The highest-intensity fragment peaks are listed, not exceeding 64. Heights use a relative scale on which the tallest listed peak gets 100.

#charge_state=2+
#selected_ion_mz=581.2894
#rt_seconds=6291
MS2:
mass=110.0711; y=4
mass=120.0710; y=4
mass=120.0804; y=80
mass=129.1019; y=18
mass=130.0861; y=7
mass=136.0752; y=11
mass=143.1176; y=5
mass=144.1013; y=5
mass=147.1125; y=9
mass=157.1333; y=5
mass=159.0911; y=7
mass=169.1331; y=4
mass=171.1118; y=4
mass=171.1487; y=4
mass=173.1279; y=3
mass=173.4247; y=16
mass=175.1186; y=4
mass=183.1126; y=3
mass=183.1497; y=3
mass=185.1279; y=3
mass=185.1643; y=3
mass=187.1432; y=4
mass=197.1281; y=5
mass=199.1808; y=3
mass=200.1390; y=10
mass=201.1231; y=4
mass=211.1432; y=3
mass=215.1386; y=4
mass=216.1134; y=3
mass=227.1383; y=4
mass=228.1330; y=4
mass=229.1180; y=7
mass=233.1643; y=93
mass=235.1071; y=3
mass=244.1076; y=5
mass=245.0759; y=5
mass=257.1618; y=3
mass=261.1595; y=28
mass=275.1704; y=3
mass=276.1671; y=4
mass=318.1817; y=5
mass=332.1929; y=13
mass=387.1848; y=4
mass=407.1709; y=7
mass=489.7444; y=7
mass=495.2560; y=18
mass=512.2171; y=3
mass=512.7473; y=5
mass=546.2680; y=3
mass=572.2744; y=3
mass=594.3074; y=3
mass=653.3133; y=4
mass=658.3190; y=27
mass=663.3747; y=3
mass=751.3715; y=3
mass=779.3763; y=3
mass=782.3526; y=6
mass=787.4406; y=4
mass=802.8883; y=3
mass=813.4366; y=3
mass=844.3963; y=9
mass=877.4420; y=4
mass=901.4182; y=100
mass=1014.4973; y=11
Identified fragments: 147.1125 y1 +K; 275.1704 y2 +Q; 332.1929 y3 +G; 495.2560 y4 +Y; 658.3190 y5 +Y; 844.3963 y6 +W; 901.4182 y7 +G; 1014.4973 y8 +L; 261.1595 b2 +FL; 318.1817 b3 +G; 129.1019 y1-H2O; 130.0861 y1-NH3; 257.1618 y2-H2O; 233.1643 a2; 143.1176 int. LG-CO; 171.1118 int. LG; 216.1134 int. GW-CO; 244.1076 int. GW; 407.1709 int. GWY; 512.2171 int. YYGQ; 120.0804 F immonium; 136.0752 Y immonium; 159.0911 W immonium
Best candidate: FLGWYYGQK [99%]
Modified residues: none
Calculated mass: 1160.5655 Da
Precursor mass error: -1.1 ppm
Share of listed intensity explained: 72%
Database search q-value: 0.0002
Order not fixed by the main ion series: none

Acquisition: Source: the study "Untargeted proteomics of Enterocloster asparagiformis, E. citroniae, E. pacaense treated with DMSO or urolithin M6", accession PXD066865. Recorded for this sample: material: cell lysate; treatment: vehicle (DMSO); time: 4 h. enzyme=trypsin. The instrument in this experiment was Orbitrap Fusion.